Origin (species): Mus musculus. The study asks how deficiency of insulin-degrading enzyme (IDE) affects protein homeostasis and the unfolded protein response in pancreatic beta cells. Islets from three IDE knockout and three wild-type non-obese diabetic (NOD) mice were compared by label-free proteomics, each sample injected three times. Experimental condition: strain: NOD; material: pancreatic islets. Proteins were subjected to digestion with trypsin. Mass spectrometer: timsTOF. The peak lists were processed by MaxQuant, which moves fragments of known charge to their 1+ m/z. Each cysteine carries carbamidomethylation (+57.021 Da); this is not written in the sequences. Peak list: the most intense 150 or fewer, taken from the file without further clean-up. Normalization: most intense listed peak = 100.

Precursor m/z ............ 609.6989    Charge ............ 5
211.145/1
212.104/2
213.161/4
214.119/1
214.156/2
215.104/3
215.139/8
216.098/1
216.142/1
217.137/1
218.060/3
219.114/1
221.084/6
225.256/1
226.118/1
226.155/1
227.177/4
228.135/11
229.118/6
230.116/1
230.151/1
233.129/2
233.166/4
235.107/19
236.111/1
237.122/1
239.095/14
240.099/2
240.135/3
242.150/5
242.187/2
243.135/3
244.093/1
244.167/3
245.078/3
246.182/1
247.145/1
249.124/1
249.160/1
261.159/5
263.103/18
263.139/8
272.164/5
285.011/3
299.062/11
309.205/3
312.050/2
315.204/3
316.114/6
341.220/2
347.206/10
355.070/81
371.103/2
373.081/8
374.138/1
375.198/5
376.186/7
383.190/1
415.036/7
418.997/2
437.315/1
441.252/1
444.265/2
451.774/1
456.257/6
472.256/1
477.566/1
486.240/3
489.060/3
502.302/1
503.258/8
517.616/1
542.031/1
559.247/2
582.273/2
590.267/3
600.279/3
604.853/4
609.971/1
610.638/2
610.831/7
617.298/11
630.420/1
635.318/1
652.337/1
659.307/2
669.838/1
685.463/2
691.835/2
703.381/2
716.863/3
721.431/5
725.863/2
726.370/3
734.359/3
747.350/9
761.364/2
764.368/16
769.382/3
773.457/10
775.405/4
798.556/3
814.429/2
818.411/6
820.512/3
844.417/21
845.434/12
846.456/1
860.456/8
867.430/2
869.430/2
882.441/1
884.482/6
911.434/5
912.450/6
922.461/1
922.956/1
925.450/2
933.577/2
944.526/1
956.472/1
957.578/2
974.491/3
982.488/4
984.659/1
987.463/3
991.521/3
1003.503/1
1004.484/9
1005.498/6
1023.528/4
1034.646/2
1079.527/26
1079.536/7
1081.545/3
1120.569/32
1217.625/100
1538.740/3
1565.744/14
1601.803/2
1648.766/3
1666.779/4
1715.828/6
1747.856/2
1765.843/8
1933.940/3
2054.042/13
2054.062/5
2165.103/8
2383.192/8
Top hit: SLAEDFAEQPIKDAVITVPAFFNQAER, carrying a calcium ion in place of two protons (+37.947 Da) at an undetermined site, probability 0.40 or another sequence or form, probability 0.60
Explained peaks:
| m/z | ion |
|---|---|
| 244.167 | a3 |
| 272.164 | b3 |
| 375.198 | y3 |
| 383.190 | b4-18 |
| 486.240 | y4-17 |
| 503.258 | y4 |
| 600.279 | y5-17 |
| 617.298 | y5 |
| 747.350 | y6-17 |
| 764.368 | y6 |
| 911.434 | y7 |
| 922.461 | y16^2+ |
| 922.956 | y16^2+ isotope |
| 974.491 | b18-18^2+ |
| 982.488 | y8 |
| 1079.527 | y9 |
| 1715.828 | y15 |
| 1747.856 | b16-18 |
| 1765.843 | b16 |
| 2054.042 | y18 |
| 2165.103 | y19-17 |